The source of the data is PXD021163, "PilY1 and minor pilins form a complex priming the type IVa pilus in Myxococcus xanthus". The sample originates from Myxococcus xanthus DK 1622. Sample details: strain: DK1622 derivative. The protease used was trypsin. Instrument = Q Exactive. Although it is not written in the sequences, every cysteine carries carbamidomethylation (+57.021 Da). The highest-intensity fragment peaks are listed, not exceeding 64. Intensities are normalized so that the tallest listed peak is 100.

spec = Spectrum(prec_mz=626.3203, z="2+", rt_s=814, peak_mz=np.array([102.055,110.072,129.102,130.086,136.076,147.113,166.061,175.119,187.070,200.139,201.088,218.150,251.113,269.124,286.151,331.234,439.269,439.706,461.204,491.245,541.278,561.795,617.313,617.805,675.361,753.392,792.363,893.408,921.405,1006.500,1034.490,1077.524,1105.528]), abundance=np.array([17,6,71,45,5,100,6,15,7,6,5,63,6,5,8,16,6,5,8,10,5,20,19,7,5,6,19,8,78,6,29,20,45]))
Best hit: ERYQSAGELAK
Estimated confidence: 99%
PTMs: none
Elemental formula: C53H86N16O19
Theoretical neutral mass: 1250.6255 Da
Precursor mass error: +0.4 ppm
Share of listed intensity explained: 87%
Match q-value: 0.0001
Protein: non-specific serine/threonine protein kinase (MXAN_1234, Q1DCY0)
Location: 342-352
Observed mass: 1250.626 Da
Order not shown by the fragments: Y3-Q4, S5-G7
Explained peaks: y_1 (147.113) | b_8 (921.405) | y_1-H2O (129.102) | y_2 (218.150) | y_1-NH3 (130.086) | b_10 (1105.528) | b_9 (1034.490) | y_10++ (561.795) | b_7 (792.363) | parent-H2O++ (617.313) | a_1 (102.055) | y_3 (331.234) | b_8++ (461.204) | a_8 (893.408) | b_2 (286.151) | parent-NH3++ (617.805) | GE internal (187.070) | y_2-H2O (200.139) | a_9 (1006.500) | y_7 (675.361) | b_2-NH3 (269.124) | immonium Y (136.076)